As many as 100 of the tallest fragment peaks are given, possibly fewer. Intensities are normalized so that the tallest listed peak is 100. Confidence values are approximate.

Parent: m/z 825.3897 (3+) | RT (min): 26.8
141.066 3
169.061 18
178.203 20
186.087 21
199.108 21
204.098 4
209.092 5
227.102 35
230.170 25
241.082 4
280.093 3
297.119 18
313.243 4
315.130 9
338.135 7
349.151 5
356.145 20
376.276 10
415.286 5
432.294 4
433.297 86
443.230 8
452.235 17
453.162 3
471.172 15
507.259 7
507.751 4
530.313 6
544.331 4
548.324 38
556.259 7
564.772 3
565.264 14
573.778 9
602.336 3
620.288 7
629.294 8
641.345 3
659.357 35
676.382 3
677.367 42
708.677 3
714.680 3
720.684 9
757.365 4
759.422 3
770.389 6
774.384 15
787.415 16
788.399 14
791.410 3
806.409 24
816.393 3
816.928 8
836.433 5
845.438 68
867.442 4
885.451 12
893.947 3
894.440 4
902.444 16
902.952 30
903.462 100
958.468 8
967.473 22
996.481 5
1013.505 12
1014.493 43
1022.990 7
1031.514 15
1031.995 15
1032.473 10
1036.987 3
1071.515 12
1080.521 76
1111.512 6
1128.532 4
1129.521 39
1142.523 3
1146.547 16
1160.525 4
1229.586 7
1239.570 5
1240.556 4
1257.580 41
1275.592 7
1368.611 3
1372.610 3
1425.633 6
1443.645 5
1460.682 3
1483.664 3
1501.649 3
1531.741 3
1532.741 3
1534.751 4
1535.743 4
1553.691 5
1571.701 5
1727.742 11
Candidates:
1. EGQPEEDGK(tmt)EDQPEEDGK(tmt)	firm, 99%
Modified residues: a TMT 6/10/11-plex tag on K9 and a TMT 6/10/11-plex tag on K18; Formula: C96[13C]8H162N24[15N]2O43; Calculated mass: 2473.1498 Da; Precursor error: -1.0 ppm; Explained intensity: 83%; Backbone bonds with an ion: 15 of 17; From protein: High mobility group nucleosome-binding domain-containing protein 5 (Hmgn5, Q9JL35); Species: Mus musculus; Measured neutral mass: 2473.147 Da; Stretches of unproven order: E1-Q3
Peak identities: [(376.276, "y1"), (433.297, "y2"), (548.324, "y3"), (677.367, "y4"), (806.409, "y5"), (903.462, "y6"), (452.235, "y6^2+"), (1031.514, "y7"), (1146.547, "y8"), (573.778, "y8^2+"), (1275.592, "y9"), (816.928, "y10^2+"), (845.438, "y11^2+"), (902.952, "y12^2+"), (967.473, "y13^2+"), (1031.995, "y14^2+"), (1080.521, "y15^2+"), (720.684, "y15^3+"), (315.130, "b3"), (1443.645, "b11"), (1571.701, "b12"), (415.286, "y2-H2O"), (530.313, "y3-H2O"), (659.357, "y4-H2O"), (788.399, "y5-H2O"), (885.451, "y6-H2O"), (443.230, "y6-H2O^2+"), (1013.505, "y7-H2O"), (1014.493, "y7-NH3"), (507.259, "y7-H2O^2+"), (507.751, "y7-NH3^2+"), (1128.532, "y8-H2O"), (1129.521, "y8-NH3"), (564.772, "y8-H2O^2+"), (565.264, "y8-NH3^2+"), (1257.580, "y9-H2O"), (629.294, "y9-H2O^2+"), (836.433, "y11-H2O^2+"), (893.947, "y12-H2O^2+"), (894.440, "y12-NH3^2+"), (958.468, "y13-H2O^2+"), (1022.990, "y14-H2O^2+"), (1071.515, "y15-H2O^2+"), (169.061, "b2-H2O"), (297.119, "b3-H2O"), (1425.633, "b11-H2O"), (1553.691, "b12-H2O"), (186.087, "internal GQ"), (199.108, "internal PE-CO"), (209.092, "internal PE-H2O"), (227.102, "internal PE"), (338.135, "internal PEE-H2O"), (356.145, "internal PEE"), (471.172, "internal PEED"), (544.331, "internal GK(tmt)E"), (602.336, "internal K(tmt)ED"), (230.170, "tag ion")]

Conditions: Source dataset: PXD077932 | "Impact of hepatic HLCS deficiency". Derived from Mus musculus. The peptides come from proteins digested with trypsin. Instrument: Orbitrap Fusion Lumos; fragmentation: HCD.